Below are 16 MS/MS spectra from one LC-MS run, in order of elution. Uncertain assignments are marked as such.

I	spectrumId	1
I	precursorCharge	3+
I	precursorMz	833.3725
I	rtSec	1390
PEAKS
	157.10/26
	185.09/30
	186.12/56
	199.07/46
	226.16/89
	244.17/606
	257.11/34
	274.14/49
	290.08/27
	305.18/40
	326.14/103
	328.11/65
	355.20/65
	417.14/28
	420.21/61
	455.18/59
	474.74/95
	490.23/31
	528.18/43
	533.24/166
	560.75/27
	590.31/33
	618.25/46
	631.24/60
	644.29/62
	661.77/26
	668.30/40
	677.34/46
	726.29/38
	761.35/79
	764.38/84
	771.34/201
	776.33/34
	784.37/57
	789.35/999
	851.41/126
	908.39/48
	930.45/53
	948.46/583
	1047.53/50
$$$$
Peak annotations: y3 +SAK (305.18) | y4 +D (420.21) | y6 +GI (590.31) | y7 +S (677.34) | y8 +S (764.38) | y9 +S (851.41) | y10 +P (948.46) | y10++ (474.74) | y11 +V (1047.53) | b2 +GK (186.12) | b8 (908.39) | b11++ +PDD (618.25) | b12++ +S (661.77) | b13++ +E (726.29) | y10-H2O (930.45) | b7-H2O (776.33) | internal-PDD (328.11) | internal-PKE (355.20)
Leading candidate: GKSS[+79.9663]PKENPDDSEVPSSSGIDSAK 0.75 / GKS[+79.9663]SPKENPDDSEVPSSSGIDSAK 0.25
Localization is not certain.
From protein: General transcription factor IIIC, polypeptide 3 (Gtf3c3, Q3TMP1)
Observed mass: 2497.096 Da

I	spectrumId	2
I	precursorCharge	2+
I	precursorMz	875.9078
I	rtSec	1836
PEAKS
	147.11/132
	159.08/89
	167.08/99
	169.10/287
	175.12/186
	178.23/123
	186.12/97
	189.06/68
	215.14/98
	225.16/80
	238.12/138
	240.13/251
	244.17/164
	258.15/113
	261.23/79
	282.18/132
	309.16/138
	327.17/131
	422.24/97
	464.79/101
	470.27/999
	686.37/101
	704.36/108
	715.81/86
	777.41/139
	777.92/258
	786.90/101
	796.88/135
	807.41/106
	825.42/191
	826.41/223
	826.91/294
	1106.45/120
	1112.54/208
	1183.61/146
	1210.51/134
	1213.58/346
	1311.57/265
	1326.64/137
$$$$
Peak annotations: y1 +R (175.12) | y4 +PPT (470.27) | y11 (1210.51) | y12 +T (1311.57) | y15++ +PAL (796.88) | b2 +GT (159.08) | b4 +PA (327.17) | y8-H3PO4 (825.42) | y10-NH3 (1106.45) | y11-H3PO4 (1112.54) | y12-H3PO4 (1213.58) | y13-H3PO4 (1326.64) | b3-H2O (238.12) | b4-H2O (309.16) | b5-H2O (422.24) | precursor-H3PO4++ (826.91) | internal-PA (169.10) | internal-LT (215.14) | internal-PAL (282.18)
Leading candidate: GTPALTSEAAQSS[+79.9663]PPTR 0.80 / GTPALTSEAAQS[+79.9663]SPPTR 0.10
Localization is not certain.
From protein: Ras-associating and dilute domain-containing protein (Radil, Q69Z89)
Observed mass: 1749.801 Da

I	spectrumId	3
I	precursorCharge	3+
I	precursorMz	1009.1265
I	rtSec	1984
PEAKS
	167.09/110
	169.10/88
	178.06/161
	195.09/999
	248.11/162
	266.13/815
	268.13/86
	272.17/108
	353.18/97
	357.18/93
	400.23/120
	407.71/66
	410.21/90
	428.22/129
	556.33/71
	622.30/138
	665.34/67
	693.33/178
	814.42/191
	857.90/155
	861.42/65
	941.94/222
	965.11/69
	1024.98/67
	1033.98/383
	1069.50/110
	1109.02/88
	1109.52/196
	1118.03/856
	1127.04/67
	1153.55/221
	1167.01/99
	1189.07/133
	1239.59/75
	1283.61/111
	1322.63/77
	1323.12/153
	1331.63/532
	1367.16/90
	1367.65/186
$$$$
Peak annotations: y2 +PR (272.17) | y3 +Q (400.23) | y4 +R (556.33) | y6 +EE (814.42) | y6++ (407.71) | y21++ (1167.01) | b2 +GH (195.09) | b3 +A (266.13) | b7 (622.30) | b8 +A (693.33) | b10 +PA (861.42) | y15-H3PO4++ (857.90) | y17-H3PO4++ (941.94) | y19-H3PO4++ (1033.98) | y20-H3PO4++ (1069.50) | y21-H3PO4++ (1118.03) | y22-H3PO4++ (1153.55) | y23-H3PO4++ (1189.07) | y24-H3PO4++ (1239.59) | y26-H3PO4++ (1331.63) | y27-H3PO4++ (1367.16) | b3-H2O (248.11) | a2 (167.09) | a8 (665.34) | internal-AP (169.10) | internal-PAPS (353.18) | internal-APST (357.18) | internal-PSTAA (428.22) | y27-H3PO4++ iso1 (1367.65)
Leading candidate: GHAPSTAAPAPSPAPMSSS[+79.9663]VQSDEERQPR 0.25 / GHAPSTAAPAPSPAPMS[+79.9663]SSVQSDEERQPR 0.25 / GHAPSTAAPAPSPAPMSS[+79.9663]SVQSDEERQPR 0.25 / GHAPSTAAPAPSPAPMSSSVQS[+79.9663]DEERQPR 0.20
Localization is not certain.
From protein: Transmembrane protein 163 (Tmem163, Q8C996)
Observed mass: 3024.358 Da

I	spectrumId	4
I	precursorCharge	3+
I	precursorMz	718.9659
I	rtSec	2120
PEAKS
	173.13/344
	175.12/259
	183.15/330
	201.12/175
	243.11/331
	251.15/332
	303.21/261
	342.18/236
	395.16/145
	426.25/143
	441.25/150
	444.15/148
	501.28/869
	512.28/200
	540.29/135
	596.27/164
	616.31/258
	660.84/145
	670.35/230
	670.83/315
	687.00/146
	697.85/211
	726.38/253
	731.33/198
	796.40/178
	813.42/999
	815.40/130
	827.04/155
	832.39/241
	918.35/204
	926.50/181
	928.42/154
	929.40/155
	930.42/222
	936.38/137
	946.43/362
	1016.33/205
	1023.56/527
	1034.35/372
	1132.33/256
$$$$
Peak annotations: y4 (426.25) | y5 +N (540.29) | y7 +SV (726.38) | y8 +S (813.42) | y9 +L (926.50) | y10 +P (1023.56) | y10++ (512.28) | b2 +HL (251.15) | b9 (1132.33) | y2-NH3 (201.12) | y8-NH3 (796.40) | b9-H3PO4 (1034.35)
Leading candidate: HLS[+79.9663]STS[+79.9663]DDEPLSSVNHAAK 0.25 / HLS[+79.9663]S[+79.9663]TSDDEPLSSVNHAAK 0.20 / HLSS[+79.9663]TS[+79.9663]DDEPLSSVNHAAK 0.15 / HLS[+79.9663]ST[+79.9663]SDDEPLSSVNHAAK 0.10
Localization is not certain.
Observed mass: 2153.876 Da

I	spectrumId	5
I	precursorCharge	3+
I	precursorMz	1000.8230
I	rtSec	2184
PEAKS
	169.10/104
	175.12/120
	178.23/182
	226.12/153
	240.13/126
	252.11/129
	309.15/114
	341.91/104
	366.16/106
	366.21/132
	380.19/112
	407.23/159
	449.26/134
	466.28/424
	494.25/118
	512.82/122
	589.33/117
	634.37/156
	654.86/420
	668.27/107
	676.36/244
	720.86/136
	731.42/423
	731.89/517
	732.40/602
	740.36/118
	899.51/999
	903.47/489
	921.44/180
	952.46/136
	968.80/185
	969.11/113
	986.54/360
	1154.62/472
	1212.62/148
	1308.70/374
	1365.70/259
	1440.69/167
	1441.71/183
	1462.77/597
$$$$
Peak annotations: y1 +R (175.12) | y4 +PPP (466.28) | y6 +PA (634.37) | y7 +P (731.42) | y7++ (366.21) | y9 +PA (899.51) | y10 +S (986.54) | y12 +PA (1154.62) | y14 +PG (1308.70) | y14++ (654.86) | y16 +PG (1462.77) | y16++ (731.89) | b3 +GGH (252.11) | b5 +NK (494.25) | y4-NH3 (449.26) | b7-H3PO4 (676.36) | b17-H3PO4 (1440.69) | b17-H3PO4++ (720.86) | internal-PA (169.10) | internal-GPA (226.12) | internal-PGPG (309.15) | y16++ iso1 (732.40)
Leading candidate: GGHNKIS[+79.9663]PSGPGGSGPAPGPGPASPAPPAPPPR 0.70 / GGHNKISPSGPGGS[+79.9663]GPAPGPGPASPAPPAPPPR 0.10 / GGHNKISPS[+79.9663]GPGGSGPAPGPGPASPAPPAPPPR 0.10
Localization is not certain.
From protein: SH3 and multiple ankyrin repeat domains protein 3 (Shank3, Q4ACU6)
Observed mass: 2999.447 Da

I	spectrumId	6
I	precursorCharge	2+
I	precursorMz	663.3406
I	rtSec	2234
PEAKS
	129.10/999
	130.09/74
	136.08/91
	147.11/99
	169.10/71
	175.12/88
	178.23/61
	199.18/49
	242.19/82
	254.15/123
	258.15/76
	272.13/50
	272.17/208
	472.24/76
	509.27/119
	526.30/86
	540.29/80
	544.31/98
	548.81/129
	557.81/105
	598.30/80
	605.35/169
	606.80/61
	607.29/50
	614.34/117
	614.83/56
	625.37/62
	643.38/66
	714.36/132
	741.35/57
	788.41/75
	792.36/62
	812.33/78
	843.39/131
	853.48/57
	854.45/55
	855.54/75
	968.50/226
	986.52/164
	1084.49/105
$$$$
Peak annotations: y1 +K (147.11) | y6 (741.35) | y9 +DDI (1084.49) | b2 +IK (242.19) | b4 +DD (472.24) | y1-H2O (129.10) | y1-NH3 (130.09) | y2-NH3 (258.15) | y5-H3PO4 (544.31) | y6-H3PO4 (643.38) | y9-H3PO4 (986.52) | y10-H3PO4++ (557.81)
Leading candidate: IKDDIVSS[+79.9663]LQK 0.60 / IKDDIVS[+79.9663]SLQK 0.40
Localization is not certain.
From protein: Protein FAM81A (Fam81a, Q3UXZ6)
Observed mass: 1324.667 Da

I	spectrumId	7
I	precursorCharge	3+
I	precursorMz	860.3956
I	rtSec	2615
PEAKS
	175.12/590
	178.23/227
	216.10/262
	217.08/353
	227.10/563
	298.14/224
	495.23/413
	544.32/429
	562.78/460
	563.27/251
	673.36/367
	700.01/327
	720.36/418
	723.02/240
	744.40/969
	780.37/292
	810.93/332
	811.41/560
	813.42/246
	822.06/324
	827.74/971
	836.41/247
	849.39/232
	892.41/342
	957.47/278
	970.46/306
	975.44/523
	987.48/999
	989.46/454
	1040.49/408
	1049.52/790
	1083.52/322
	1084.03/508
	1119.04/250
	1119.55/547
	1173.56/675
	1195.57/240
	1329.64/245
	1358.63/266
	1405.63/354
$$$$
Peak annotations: y1 +R (175.12) | y5 (544.32) | y6 +E (673.36) | y7 +A (744.40) | y9 +QD (987.48) | y10++ +H (562.78) | y9-NH3 (970.46) | y19-H3PO4++ (1083.52) | y20-H3PO4++ (1119.04) | b2-H2O (227.10) | b3-H2O (298.14) | b19-H3PO4++ (1040.49) | precursor-H3PO4+++ (827.74) | internal-SQ (216.10) | y19-H3PO4++ iso1 (1084.03)
Leading candidate: [+42.0106]-TTAS[+79.9663]PSQVRQNYHQDAEAAINR 0.75 / [+42.0106]-TTASPS[+79.9663]QVRQNYHQDAEAAINR 0.15
Localization is not certain.
From protein: Ferritin heavy chain (Fth1, P09528)
Observed mass: 2578.165 Da

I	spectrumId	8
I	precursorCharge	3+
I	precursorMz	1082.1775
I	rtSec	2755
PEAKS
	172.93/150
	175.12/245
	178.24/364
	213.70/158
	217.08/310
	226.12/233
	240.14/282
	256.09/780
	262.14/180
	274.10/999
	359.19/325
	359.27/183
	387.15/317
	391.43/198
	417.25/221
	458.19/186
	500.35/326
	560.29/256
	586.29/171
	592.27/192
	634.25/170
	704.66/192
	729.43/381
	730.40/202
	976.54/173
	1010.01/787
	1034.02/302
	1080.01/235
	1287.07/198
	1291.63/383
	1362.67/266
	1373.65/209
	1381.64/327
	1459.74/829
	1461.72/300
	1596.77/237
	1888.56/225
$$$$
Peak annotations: y1 +R (175.12) | y4 +VII (500.35) | y6 +ND (729.43) | y12 (1291.63) | y13 +A (1362.67) | y14 +P (1459.74) | y15 +H (1596.77) | y19++ (1010.01) | b3 +ASD (274.10) | b3-H2O (256.09) | internal-TD (217.08) | internal-PAG (226.12) | internal-PSSD (387.15) | internal-PSSDAK (586.29)
Leading candidate: ASDIPSSDAKSS[+79.9663]PPVEHPAGTSTTDNDVIIR 0.45 / ASDIPS[+79.9663]SDAKSSPPVEHPAGTSTTDNDVIIR 0.20 / ASDIPSS[+79.9663]DAKSSPPVEHPAGTSTTDNDVIIR 0.10 / ASDIPSSDAKS[+79.9663]SPPVEHPAGTSTTDNDVIIR 0.10
Localization is not certain.
From protein: Ankycorbin (Rai14, Q9EP71)
Observed mass: 3243.511 Da

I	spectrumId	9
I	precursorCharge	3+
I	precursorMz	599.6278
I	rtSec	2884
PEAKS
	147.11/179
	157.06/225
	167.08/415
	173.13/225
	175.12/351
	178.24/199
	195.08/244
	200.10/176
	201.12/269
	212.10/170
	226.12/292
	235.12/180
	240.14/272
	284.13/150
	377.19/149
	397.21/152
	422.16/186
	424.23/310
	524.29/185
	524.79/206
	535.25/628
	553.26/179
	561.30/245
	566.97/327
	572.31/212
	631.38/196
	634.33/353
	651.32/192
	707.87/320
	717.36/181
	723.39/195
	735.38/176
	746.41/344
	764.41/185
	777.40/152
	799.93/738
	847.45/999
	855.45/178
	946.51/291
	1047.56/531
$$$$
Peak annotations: y1 +K (147.11) | y5 (631.38) | y6 +D (746.41) | y7 +T (847.45) | y7++ (424.23) | y8 +V (946.51) | y9 +T (1047.56) | y9++ (524.29) | y13++ (723.39) | b2-H3PO4 (157.06) | b6-H3PO4 (553.26) | precursor-H3PO4+++ (566.97) | internal-PAD (284.13) | internal-PADL (397.21) | y9++ iso1 (524.79)
Leading candidate: SS[+79.9663]PADLVTVTDQKVEK 0.65 / S[+79.9663]SPADLVTVTDQKVEK 0.35
Localization is not certain.
From protein: Inositol monophosphatase 1 (Impa1, O55023)
Observed mass: 1795.862 Da

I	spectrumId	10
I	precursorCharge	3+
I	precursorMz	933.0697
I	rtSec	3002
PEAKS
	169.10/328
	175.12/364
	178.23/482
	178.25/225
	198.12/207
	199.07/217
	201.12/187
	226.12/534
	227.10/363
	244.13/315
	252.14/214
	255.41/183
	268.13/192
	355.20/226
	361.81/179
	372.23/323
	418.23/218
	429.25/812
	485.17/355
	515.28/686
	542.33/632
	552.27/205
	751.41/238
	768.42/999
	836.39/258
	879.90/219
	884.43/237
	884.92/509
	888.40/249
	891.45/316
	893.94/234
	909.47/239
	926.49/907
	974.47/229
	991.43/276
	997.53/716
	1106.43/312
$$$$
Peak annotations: y3 +PQK (372.23) | y4 +G (429.25) | y5 +L (542.33) | y7 +PE (768.42) | y9 +GT (926.49) | y10 +A (997.53) | b2 +DK (244.13) | y3-NH3 (355.20) | y9-NH3 (909.47) | b2-H2O (226.12) | b2-NH3 (227.10)
Leading candidate: DKWS[+79.9663]TDQEDGSDQDLAGTPELGPQK 0.40 / DKWST[+79.9663]DQEDGSDQDLAGTPELGPQK 0.30 / DKWSTDQEDGS[+79.9663]DQDLAGTPELGPQK 0.20
Localization is not certain.
From protein: Protein cordon-bleu (Cobl, Q5NBX1)
Observed mass: 2796.187 Da

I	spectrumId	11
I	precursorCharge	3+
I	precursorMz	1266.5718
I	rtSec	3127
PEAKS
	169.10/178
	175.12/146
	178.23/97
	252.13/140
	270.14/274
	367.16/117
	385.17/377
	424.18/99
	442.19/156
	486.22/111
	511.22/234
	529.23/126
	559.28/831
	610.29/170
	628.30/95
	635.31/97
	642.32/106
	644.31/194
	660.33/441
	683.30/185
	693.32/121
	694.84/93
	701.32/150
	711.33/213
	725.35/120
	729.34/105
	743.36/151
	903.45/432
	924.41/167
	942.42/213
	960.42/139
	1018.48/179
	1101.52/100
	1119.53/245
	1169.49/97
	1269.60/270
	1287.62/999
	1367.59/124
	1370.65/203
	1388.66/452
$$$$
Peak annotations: y1 +R (175.12) | y5 (559.28) | y6 +T (660.33) | y9 +GSV (903.45) | y10 +D (1018.48) | y11 +T (1119.53) | y13 +PA (1287.62) | y13++ (644.31) | y14 +T (1388.66) | y14++ (694.84) | b8 (701.32) | b11 +SAT (960.42) | y6-H2O (642.32) | y11-H2O (1101.52) | y13-H2O (1269.60) | y13-H2O++ (635.31) | y14-H2O (1370.65) | b8-H2O (683.30) | b11-H2O (942.42) | internal-PA (169.10) | internal-ATP-H2O (252.13) | internal-ATP (270.14) | internal-PATD (385.17) | internal-PATDG (442.19) | internal-PATDGS (529.23)
Leading candidate: SATPATDGSATPATDGSVT[+79.9663]PATDGSITPATDGSVTPATDR 0.50 / SATPATDGSATPATDGS[+79.9663]VTPATDGSITPATDGSVTPATDR 0.15 / SATPATDGSATPAT[+79.9663]DGSVTPATDGSITPATDGSVTPATDR 0.10 / SATPATDGSATPATDGSVTPAT[+79.9663]DGSITPATDGSVTPATDR 0.05
Localization is not certain.
Observed mass: 3796.694 Da

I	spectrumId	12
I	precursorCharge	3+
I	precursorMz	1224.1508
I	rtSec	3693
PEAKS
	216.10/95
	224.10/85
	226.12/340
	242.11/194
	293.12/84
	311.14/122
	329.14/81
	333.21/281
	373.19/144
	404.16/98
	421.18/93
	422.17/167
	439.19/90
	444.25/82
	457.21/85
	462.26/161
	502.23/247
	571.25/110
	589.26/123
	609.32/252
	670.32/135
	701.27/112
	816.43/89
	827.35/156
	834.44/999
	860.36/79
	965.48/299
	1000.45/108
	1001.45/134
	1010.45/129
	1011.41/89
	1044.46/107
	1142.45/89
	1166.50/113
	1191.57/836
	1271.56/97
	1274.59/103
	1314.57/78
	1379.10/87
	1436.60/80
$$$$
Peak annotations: y3 +SVK (333.21) | y4 +E (462.26) | y5 +F (609.32) | y7 +PQ (834.44) | y8 +M (965.48) | y10 +PE (1191.57) | b3 +GPS (242.11) | b4 +S (329.14) | b5 +Q (457.21) | b7 +ED (701.27) | y4-H2O (444.25) | y7-H2O (816.43) | y26-H3PO4++ (1436.60) | b3-H2O (224.10) | b4-H2O (311.14) | b5-H2O (439.19) | internal-SQ (216.10) | internal-PQ (226.12) | internal-PQF (373.19) | internal-PQFE (502.23) | internal-PQFES (589.26)
Leading candidate: GPSSQEDESGGLEDS[+79.9663]PDRGAC[+57.0215]ST[+79.9663]PEMPQFESVK 0.35 / GPSSQEDES[+79.9663]GGLEDS[+79.9663]PDRGAC[+57.0215]STPEMPQFESVK 0.15 / GPSSQEDES[+79.9663]GGLEDSPDRGAC[+57.0215]ST[+79.9663]PEMPQFESVK 0.15 / GPSSQEDESGGLEDS[+79.9663]PDRGAC[+57.0215]S[+79.9663]TPEMPQFESVK 0.15
Localization is not certain.
Observed mass: 3669.431 Da

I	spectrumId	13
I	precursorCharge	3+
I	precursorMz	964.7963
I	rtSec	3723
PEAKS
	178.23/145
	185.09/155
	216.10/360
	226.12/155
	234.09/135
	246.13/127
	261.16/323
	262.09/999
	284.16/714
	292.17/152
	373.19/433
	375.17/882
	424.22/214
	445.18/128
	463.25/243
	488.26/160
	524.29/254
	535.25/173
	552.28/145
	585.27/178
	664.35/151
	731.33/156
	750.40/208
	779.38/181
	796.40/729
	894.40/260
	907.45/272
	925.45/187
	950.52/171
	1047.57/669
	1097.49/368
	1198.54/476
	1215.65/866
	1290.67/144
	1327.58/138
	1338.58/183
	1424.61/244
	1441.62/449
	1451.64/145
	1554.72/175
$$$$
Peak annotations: y4 (463.25) | y7 +SSI (750.40) | y9 +SI (950.52) | y10 +P (1047.57) | y10++ (524.29) | y12 +PA (1215.65) | b2 +SQ (216.10) | b8-H3PO4 (894.40) | b13-H3PO4 (1451.64)
Leading candidate: SQES[+79.9663]LTEHPSEMLKPAPSISSISQTK 0.60 / S[+79.9663]QESLTEHPSEMLKPAPSISSISQTK 0.15 / SQESLT[+79.9663]EHPSEMLKPAPSISSISQTK 0.10
Localization is not certain.
From protein: Neurobeachin (Nbea, Q9EPN1)
Observed mass: 2891.367 Da
Apparently also in the isolation window: TC[+57.0215]LLNETGDEPFQYKN, 2+, precursor 964.95. Ions: y2 (261.16) | b2 (262.09) | b3 (375.17) | y3 (424.22) | b4 (488.26) | y4 (552.28) | b6 (731.33) | y6 (796.40) | y7 (925.45) | y9 (1097.49) | y10 (1198.54) | y11 (1327.58) | y12 (1441.62)

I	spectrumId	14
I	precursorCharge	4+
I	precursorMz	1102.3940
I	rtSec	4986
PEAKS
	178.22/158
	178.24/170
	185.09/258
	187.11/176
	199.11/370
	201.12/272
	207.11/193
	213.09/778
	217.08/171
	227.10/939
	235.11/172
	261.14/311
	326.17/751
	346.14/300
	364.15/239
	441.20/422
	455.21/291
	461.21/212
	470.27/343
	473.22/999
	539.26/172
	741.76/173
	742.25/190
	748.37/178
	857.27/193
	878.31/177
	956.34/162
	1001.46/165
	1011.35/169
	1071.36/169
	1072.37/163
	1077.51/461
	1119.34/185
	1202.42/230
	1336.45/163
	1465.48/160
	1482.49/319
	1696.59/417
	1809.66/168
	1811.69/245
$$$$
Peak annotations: y2 +LE (261.14) | y4 +PD (473.22) | b2 +FS (235.11) | b3 +E (364.15) | b7 (878.31) | b13 (1482.49) | b13++ (741.76) | b15 +VD (1696.59) | b16 +L (1809.66) | y4-H2O (455.21) | b3-H2O (346.14) | a2 (207.11) | internal-DLP (326.17) | internal-PEVD (441.20)
Leading candidate: FSEMMDHMGGDEDVDLPEVDGADDDS[+79.9663]QDS[+79.9663]DDEKM[+15.9949]PDLE 0.60
Observed mass: 4405.547 Da

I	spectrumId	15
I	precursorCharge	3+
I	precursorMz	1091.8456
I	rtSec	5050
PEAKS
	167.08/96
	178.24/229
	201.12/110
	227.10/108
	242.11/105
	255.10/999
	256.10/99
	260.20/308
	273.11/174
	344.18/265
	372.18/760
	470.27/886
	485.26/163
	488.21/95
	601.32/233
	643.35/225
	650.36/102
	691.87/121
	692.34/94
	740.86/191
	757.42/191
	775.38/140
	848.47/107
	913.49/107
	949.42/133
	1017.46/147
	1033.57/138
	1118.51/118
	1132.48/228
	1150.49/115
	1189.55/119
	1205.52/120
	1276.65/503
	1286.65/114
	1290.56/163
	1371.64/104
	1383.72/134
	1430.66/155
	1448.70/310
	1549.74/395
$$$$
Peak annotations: y4 (470.27) | y10 (1118.51) | y11 +A (1189.55) | y13++ +PP (692.34) | y14++ +P (740.86) | b3 +SPG (242.11) | b10 (949.42) | b13 +GGS (1150.49) | y6-H3PO4 (650.36) | y8-H3PO4 (848.47) | y13-H3PO4++ (643.35) | y14-H3PO4++ (691.87) | y15-H2O (1549.74) | y15-H2O++ (775.38) | b2-H2O (167.08) | b13-H2O (1132.48) | internal-PGAFD (488.21)
Leading candidate: SPGAFDMSGVGGSLAESVGSPPPAATPTPT[+79.9663]PPTR 0.30 / SPGAFDMSGVGGSLAESVGSPPPAAT[+79.9663]PTPTPPTR 0.30 / SPGAFDMSGVGGSLAESVGSPPPAATPT[+79.9663]PTPPTR 0.25
Localization is not certain.
From protein: Epsin-1 (Epn1, Q80VP1)
Observed mass: 3272.515 Da

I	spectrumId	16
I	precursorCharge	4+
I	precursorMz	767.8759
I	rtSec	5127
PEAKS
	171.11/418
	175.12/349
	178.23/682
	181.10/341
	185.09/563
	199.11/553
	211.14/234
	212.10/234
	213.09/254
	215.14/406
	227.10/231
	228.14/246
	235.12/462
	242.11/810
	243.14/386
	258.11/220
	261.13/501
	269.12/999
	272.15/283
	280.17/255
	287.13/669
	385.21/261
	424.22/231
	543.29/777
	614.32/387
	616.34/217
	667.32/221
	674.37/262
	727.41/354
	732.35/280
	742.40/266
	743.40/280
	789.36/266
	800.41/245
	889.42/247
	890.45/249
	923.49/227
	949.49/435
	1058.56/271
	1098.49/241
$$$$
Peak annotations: y1 +R (175.12) | y5 (543.29) | y5++ (272.15) | y6 +A (614.32) | y7 +L (727.41) | y10 +MSL (1058.56) | b4 (424.22) | a2 (212.10)
Leading candidate: [-17.0265]-QQIAM[+15.9949]SAIVRS[+79.9663]PEHQPSAMSLLAPPSSR 0.25 / [-17.0265]-QQIAM[+15.9949]S[+79.9663]AIVRSPEHQPSAMSLLAPPSSR 0.15 / [-17.0265]-QQIAM[+15.9949]SAIVRSPEHQPS[+79.9663]AMSLLAPPSSR 0.10
Localization is not certain.
Observed mass: 3067.474 Da

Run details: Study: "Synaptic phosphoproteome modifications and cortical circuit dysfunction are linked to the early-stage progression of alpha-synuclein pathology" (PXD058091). Source species: Mus musculus. The sample: strain: C57; material: sensorimotor cortex homogenate; treatment: monomeric alpha-synuclein (control); time: 3 months post-injection; extract: phosphopeptide enrichment (PolyMAC). Protease for the digest: trypsin. The mass spectrometer used was Orbitrap Fusion Lumos, with HCD as the fragmentation method.